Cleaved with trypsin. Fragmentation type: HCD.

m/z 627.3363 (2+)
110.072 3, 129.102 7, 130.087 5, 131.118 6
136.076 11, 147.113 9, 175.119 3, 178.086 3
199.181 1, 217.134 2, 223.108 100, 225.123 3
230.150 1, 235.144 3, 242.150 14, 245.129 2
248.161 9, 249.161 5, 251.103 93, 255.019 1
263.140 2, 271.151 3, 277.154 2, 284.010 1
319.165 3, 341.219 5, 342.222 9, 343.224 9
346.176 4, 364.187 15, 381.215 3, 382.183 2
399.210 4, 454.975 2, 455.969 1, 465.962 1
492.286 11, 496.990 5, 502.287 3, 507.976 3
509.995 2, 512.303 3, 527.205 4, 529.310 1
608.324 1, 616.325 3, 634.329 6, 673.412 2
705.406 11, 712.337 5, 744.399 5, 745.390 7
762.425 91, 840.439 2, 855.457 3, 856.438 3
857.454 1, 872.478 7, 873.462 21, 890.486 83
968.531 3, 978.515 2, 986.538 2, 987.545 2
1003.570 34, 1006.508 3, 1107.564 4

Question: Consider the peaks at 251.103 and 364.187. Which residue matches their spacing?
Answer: For a gap of 113.084, the match is leucine or isoleucine (L/I), with residue mass 113.084.

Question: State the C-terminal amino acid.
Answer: Lysine, i.e. K.

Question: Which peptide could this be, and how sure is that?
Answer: SYIQGGRPFTK
Assignment confidence: high

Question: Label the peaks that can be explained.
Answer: y1-H2O = 129.102, y1-NH3 = 130.087, Y immonium = 136.076, y1 = 147.113, internal-PF-CO = 217.134, a2 = 223.108, y2-H2O = 230.150, internal-IQ = 242.150, internal-PF = 245.129, y2 = 248.161, internal-YI-CO = 249.161, b2 = 251.103, internal-GGR = 271.151, internal-YI = 277.154, b3-H2O = 346.176, b3 = 364.187, internal-QGGR = 399.210, y4 = 492.286, y9++ = 502.287, y6 = 705.406, y7 = 762.425, y8-H2O = 872.478, y8-NH3 = 873.462, y8 = 890.486, a9 = 978.515, y9-NH3 = 986.538, y9-NH3 isotope = 987.545, y9 = 1003.570, b9 = 1006.508, b10 = 1107.564

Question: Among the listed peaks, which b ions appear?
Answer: b2, b3, b9 and b10.

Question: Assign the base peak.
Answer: m/z 223.108 is assigned as a2, that is, the first 2 residues (SY), charge 1+, minus CO.

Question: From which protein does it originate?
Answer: Protein Wiz (WIZ, O95785), residues 1454 to 1464.

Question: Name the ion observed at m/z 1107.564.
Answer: The ion b10 accounts for m/z 1107.564: the first 10 residues (SYIQGGRPFT), charge 1+.